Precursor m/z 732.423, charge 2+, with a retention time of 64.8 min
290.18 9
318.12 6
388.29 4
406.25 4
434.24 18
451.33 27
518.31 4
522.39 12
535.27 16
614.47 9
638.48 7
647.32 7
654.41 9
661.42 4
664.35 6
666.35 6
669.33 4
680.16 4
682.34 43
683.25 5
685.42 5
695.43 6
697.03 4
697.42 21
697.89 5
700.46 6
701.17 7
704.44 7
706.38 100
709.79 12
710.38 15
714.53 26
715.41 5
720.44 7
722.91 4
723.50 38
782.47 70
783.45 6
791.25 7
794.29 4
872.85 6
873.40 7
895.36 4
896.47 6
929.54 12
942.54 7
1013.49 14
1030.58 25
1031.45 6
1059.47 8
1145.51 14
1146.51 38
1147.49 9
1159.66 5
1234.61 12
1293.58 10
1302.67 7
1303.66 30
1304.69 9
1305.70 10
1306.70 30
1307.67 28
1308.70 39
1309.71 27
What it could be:
1. (tmtpro)-ETFPYAK(tmtpro) (99%)
Chemical formula: C57[13C]14H108N10[15N]4O18
Share of listed intensity explained: 35%
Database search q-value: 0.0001
From protein: Sulfotransferase (KY5_0676, A0A291Q2K0)
Protein positions: 163-169
Measured neutral mass: 1462.831 Da
Residues whose order the peaks leave open: none
Ion assignments: {"406.25": "a1", "434.24": "b1", "451.33": "y1", "518.31": "b2-17", "522.39": "y2", "535.27": "b2", "654.41": "a3", "664.35": "b3-18", "682.34": "b3", "683.25": "b3 M+1", "685.42": "y3", "723.50": "prec-18^2", "782.47": "y4", "783.45": "y4 M+1", "929.54": "y5", "942.54": "b5", "1013.49": "b6", "1030.58": "y6", "1031.45": "y6 M+1"}

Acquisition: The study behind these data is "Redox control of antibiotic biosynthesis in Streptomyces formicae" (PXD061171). Taxonomy: Streptomyces formicae. Experimental condition: material: whole-cell biomass; medium: SFM agar; time: 5 days growth. Proteins were cut into peptides with trypsin. Acquired on Orbitrap Eclipse with CID. Fragment m/z values are accurate only to about 0.5.